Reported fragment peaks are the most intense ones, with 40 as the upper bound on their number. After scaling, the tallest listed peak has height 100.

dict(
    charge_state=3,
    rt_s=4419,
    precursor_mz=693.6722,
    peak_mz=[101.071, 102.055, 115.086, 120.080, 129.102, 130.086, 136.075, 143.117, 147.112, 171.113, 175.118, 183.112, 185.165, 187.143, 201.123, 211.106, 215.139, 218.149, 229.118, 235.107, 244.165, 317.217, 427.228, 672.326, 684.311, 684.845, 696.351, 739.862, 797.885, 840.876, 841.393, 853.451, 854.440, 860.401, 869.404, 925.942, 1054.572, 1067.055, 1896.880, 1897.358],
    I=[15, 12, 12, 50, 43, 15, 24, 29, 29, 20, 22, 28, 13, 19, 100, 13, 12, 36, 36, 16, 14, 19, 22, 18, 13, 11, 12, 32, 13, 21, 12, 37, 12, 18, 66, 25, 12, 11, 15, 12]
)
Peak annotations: 102.055 -> a(1), 120.080 -> imm F, 129.102 -> y(1)-H2O, 130.086 -> y(1)-NH3, 143.117 -> int LG-CO, 147.112 -> y(1), 171.113 -> int LG, 201.123 -> a(2), 211.106 -> b(2)-H2O, 218.149 -> y(2), 229.118 -> b(2), 235.107 -> int FS, 317.217 -> y(3), 696.351 -> y(13)(2+), 739.862 -> y(14)(2+), 860.401 -> y(17)-H2O(2+), 869.404 -> y(17)(2+), 925.942 -> y(18)(2+)
Peptide: EVLGSDSGFSSFHESPVVAK
Probability correct: 90%
Modifications: none; Chemical formula: C92H139N23O32; Monoisotopic mass: 2077.9956 Da; Precursor mass error: -0.4 ppm; Backbone bonds with an ion: 7 of 19; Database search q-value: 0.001; From protein: DUF6821 domain-containing protein (AXG93_3005s1210, A0A176WNF2); Location: 252-271; Neutral mass: 2077.995 Da; Order not fixed by the main ion series: E1-V2, G4-D6, G8-V17

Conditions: Sample: Marchantia polymorpha. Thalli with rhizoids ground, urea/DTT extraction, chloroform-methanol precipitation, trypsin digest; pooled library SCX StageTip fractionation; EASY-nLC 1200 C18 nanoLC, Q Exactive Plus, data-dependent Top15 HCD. Conditions of this sample: run type: fraction series; material: thallus with rhizoids; pooled conditions: Tak-1, Tak-2, Mpfer-1, Mpmri-1; extract: strong cation exchange fractionation; fraction: SCX fraction 6. The peptides come from proteins digested with trypsin. These are HCD spectra acquired on Q Exactive Plus.